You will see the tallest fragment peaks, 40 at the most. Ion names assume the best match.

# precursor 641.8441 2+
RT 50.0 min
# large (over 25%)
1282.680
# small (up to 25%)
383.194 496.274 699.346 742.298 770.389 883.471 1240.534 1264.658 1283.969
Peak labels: {"383.194": "b4", "496.274": "b5", "699.346": "y5-NH3", "770.389": "y6-NH3", "883.471": "y7-NH3", "1282.680": "prec"}
Match: (-17.03)-QLSALAEQQRR (60%)
Observed mass: 1281.674 Da

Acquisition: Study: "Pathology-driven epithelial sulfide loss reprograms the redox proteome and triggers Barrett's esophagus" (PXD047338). Sample from Homo sapiens. Sample conditions: material: esophageal biopsy. Proteins were subjected to digestion with trypsin. Instrument for these spectra: timsTOF Pro 2.